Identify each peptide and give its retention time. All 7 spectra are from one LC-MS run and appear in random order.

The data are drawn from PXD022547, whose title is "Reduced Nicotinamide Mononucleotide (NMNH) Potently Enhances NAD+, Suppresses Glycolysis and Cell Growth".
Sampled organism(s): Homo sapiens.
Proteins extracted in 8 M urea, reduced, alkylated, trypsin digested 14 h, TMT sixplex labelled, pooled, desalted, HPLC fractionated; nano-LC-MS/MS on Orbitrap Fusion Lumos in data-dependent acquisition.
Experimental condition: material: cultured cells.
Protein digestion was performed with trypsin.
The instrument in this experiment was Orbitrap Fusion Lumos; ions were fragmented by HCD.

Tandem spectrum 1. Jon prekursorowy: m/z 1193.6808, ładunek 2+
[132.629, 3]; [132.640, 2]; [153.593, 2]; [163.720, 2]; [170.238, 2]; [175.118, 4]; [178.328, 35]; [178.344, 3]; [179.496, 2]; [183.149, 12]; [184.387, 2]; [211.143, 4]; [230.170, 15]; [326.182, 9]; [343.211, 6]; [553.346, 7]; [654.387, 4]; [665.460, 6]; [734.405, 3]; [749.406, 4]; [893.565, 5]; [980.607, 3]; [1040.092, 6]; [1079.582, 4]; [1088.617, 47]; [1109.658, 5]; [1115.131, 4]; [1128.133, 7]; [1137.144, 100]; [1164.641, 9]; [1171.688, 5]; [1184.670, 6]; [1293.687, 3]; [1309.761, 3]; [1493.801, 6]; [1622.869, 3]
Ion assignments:
175.118,y1
343.211,y3
553.346,y5
654.387,y6
1164.641,y10
1293.687,y11
1493.801,y13
1622.869,y14
1040.092,y16^2
1088.617,y17^2
1137.144,y18^2
211.143,b2
665.460,b4
893.565,b6
980.607,b7
1309.761,b10
326.182,y3-NH3
1128.133,y18-H2O^2
183.149,a2
1184.670,precursor-H2O^2
230.170,cleaved tag
Best hit: LPPK(+229.16)VESLESLYFTPIPAR, 0.99
Elution time: 80.6 minutes

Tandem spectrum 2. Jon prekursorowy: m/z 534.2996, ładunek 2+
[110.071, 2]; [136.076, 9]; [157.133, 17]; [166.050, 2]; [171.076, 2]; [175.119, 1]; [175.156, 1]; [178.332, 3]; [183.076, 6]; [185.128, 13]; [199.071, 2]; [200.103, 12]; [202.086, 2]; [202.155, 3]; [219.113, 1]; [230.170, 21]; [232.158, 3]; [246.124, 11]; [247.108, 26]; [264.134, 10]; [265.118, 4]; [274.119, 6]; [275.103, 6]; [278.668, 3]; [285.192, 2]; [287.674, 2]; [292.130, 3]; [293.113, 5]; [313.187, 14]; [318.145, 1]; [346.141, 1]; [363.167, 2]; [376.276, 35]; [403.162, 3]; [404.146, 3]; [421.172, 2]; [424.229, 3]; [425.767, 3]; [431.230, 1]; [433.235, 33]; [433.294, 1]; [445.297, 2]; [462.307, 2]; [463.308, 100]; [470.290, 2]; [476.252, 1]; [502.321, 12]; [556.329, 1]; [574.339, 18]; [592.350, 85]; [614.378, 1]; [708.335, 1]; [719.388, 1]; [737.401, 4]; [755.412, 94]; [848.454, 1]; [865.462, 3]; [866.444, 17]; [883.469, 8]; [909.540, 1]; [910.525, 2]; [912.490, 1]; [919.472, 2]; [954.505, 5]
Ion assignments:
376.276,y1
463.308,y2
592.350,y3
755.412,y4
883.469,y5
954.505,y6
185.128,b2
313.187,b3
476.252,b4
445.297,y2-H2O
574.339,y3-H2O
737.401,y4-H2O
865.462,y5-H2O
866.444,y5-NH3
433.235,y5-H2O^2
157.133,a2
285.192,a3
200.103,int(AQ)
264.134,int(QY-CO)
265.118,int(YE-CO)
275.103,int(YE-H2O)
292.130,int(QY)
293.113,int(YE)
363.167,int(AQY)
403.162,int(QYE-H2O)
421.172,int(QYE)
136.076,Y immonium
230.170,cleaved tag
Best hit: LAQYESK(+229.16), 0.99
Elution time: 23.0 minutes

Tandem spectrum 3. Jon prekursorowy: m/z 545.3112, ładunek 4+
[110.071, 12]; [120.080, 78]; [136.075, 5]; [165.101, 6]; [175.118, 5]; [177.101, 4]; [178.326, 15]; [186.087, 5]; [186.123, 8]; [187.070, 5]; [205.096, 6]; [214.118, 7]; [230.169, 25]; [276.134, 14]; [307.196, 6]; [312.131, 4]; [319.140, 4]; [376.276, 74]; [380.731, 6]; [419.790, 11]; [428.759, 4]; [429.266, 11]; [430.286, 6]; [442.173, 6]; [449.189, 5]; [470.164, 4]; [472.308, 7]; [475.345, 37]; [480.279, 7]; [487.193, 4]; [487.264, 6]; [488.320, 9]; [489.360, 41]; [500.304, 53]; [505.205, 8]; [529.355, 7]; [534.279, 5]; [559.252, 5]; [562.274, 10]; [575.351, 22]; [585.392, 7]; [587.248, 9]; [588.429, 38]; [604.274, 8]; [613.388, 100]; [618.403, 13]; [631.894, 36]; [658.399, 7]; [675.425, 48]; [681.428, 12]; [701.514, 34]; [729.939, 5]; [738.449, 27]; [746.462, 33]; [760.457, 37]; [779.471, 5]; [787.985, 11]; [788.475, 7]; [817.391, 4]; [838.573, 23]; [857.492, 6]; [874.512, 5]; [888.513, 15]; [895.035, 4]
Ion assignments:
376.276,y1
475.345,y2
588.429,y3
701.514,y4
838.573,y5
419.790,y5^2
488.320,y6^2
575.351,y8^2
631.894,y9^2
681.428,y10^2
738.449,y11^2
787.985,y12^2
895.035,y14^2
205.096,b2
319.140,b3
505.205,b5
604.274,b6
817.391,b8
729.939,y11-NH3^2
779.471,y12-NH3^2
487.193,b5-H2O
587.248,b6-NH3
177.101,a2
186.087,int(NA)
186.123,int(VN-CO)
187.070,int(AD)
214.118,int(VN)
312.131,int(SSH)
449.189,int(SSHH)
110.071,H immonium
120.080,F immonium
230.169,cleaved tag
Best hit: FGNADVVNVLSSHHLIVK(+229.16), 0.99
Elution time: 63.1 minutes

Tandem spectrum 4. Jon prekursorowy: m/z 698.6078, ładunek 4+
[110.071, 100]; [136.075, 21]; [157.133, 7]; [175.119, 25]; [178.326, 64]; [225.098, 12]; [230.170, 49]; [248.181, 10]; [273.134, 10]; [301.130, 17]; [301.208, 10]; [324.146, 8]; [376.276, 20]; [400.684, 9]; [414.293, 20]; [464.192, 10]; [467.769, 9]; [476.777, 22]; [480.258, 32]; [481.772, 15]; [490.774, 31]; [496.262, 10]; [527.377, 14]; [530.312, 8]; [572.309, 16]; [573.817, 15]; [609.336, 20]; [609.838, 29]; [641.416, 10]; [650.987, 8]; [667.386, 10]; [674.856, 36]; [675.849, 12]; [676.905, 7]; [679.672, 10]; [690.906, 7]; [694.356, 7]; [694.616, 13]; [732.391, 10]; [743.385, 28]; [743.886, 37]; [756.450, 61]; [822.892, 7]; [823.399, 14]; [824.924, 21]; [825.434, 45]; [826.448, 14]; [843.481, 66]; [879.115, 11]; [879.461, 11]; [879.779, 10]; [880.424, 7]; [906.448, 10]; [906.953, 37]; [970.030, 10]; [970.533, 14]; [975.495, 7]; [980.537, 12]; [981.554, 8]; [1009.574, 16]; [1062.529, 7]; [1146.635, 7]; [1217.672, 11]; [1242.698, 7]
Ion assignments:
175.119,y1
480.258,y4
476.777,y6^2
1009.574,y7
1146.635,y8
573.817,y8^2
1217.672,y9
609.336,y9^2
674.856,y10^2
743.385,y11^2
824.924,y12^2
906.448,y13^2
301.208,b1
414.293,b2
527.377,b3
641.416,b4
756.450,b5
843.481,b6
980.537,b7
490.774,b7^2
572.309,b8^2
823.399,b12^2
467.769,y6-H2O^2
826.448,b6-NH3
481.772,b7-H2O^2
694.356,precursor-NH3^4
225.098,int(SH)
273.134,int(HY-CO)
301.130,int(HY)
464.192,int(HYY)
530.312,int(GK(+229.16)D)
110.071,H immonium
136.075,Y immonium
230.170,cleaved tag
609.838,y9^2 isotope
743.886,y11^2 isotope
Best hit: (+229.16)-ALLNN(+0.98)SHYYHMAHGK(+229.16)DFASR, 0.90 or (+229.16)-ALLN(+0.98)NSHYYHMAHGK(+229.16)DFASR, 0.10
Elution time: 40.3 minutes

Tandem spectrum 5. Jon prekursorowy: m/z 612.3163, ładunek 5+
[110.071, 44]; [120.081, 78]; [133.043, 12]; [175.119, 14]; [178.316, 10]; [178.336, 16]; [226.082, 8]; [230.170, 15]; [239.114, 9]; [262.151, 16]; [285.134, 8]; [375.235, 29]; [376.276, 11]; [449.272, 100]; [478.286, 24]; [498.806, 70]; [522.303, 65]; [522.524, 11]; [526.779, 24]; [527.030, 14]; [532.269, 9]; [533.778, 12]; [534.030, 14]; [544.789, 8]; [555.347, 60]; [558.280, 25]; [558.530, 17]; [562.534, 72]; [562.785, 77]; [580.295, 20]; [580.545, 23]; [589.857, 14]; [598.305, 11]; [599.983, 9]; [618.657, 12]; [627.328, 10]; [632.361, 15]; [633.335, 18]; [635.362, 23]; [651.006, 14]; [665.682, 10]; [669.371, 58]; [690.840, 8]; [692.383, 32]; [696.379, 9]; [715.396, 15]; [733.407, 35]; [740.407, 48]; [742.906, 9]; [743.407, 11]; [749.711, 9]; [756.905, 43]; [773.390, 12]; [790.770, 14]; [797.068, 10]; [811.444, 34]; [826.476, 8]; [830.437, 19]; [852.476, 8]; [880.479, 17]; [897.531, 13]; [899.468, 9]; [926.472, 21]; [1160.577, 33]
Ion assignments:
175.119,y1
262.151,y2
375.235,y3
522.303,y4
669.371,y5
740.407,y6
811.444,y7
926.472,y8
532.269,y9^2
1160.577,y10
773.390,y13^2
897.531,b6
449.272,b6^2
498.806,b7^2
555.347,b8^2
635.362,b9^2
692.383,b10^2
756.905,b11^2
830.437,b12^2
633.335,b14^3
665.682,b15^3
749.711,b17^3
797.068,b19^3
690.840,y12-H2O^2
239.114,int(HT)
285.134,int(FH)
110.071,H immonium
120.081,F immonium
133.043,C(cam) immonium
230.170,cleaved tag
Best hit: (+229.16)-RVPSIDVLC(+57.02)NEFHTPHDAAFFLSR, 0.99
Elution time: 74.7 minutes

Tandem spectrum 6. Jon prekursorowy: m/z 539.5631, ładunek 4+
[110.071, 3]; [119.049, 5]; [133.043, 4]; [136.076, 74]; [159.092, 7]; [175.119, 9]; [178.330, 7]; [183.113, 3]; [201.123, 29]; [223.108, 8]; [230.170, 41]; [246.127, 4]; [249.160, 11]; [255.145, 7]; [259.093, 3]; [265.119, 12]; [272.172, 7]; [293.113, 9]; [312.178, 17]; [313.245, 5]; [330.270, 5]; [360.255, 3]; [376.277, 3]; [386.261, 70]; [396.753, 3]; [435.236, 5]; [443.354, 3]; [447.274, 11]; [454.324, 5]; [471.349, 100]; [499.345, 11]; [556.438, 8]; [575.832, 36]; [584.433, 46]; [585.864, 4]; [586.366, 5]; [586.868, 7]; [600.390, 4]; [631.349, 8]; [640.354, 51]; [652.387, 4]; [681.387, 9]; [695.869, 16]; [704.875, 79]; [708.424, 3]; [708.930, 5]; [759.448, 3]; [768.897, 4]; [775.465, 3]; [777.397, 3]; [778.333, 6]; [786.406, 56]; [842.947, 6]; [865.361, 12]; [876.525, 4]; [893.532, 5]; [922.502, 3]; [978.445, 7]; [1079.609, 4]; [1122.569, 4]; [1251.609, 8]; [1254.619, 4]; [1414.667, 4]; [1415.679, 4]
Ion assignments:
175.119,y1
272.172,y2
435.236,y3
396.753,y4^2
893.532,y5
447.274,y5^2
575.832,y7^2
640.354,y8^2
704.875,y9^2
786.406,y10^2
842.947,y11^2
681.387,y12^3
471.349,b2
584.433,b3
255.145,y2-NH3
775.465,y4-NH3
631.349,y8-H2O^2
695.869,y9-H2O^2
777.397,y10-H2O^2
454.324,b2-NH3
443.354,a2
556.438,a3
259.093,int(EE)
265.119,int(YE-CO)
293.113,int(YE)
136.076,Y immonium
159.092,W immonium
230.170,cleaved tag
Best hit: LK(+229.16)IYEEAWTK(+229.16)YPR, 0.99
Elution time: 49.9 minutes

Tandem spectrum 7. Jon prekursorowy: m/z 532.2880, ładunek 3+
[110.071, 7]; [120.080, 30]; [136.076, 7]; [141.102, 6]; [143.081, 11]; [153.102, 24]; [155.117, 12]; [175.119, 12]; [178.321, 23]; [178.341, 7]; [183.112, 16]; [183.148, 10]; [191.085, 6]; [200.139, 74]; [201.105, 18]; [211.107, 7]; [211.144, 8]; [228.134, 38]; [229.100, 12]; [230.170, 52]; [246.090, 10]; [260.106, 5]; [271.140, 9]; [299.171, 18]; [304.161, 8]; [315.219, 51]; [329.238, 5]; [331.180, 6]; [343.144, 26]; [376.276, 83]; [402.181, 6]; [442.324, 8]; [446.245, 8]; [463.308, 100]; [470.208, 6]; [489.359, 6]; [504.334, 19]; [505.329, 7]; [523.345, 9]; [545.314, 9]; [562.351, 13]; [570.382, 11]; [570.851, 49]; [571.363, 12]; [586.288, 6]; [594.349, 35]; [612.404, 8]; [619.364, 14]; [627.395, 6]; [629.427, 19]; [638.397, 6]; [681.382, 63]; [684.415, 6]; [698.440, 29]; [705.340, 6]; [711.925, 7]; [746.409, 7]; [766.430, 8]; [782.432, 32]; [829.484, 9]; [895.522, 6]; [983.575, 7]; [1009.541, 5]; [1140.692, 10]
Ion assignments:
376.276,y1
463.308,y2
594.349,y3
681.382,y4
782.432,y5
895.522,y6
228.134,b2
299.171,b3
211.107,b2-NH3
470.208,b5-NH3
200.139,a2
260.106,int(AMG)
271.140,int(GVN)
402.181,int(MGVN)
230.170,cleaved tag
Best hit: NLAMGVNLTSMSK(+229.16), 0.99
Elution time: 60.4 minutes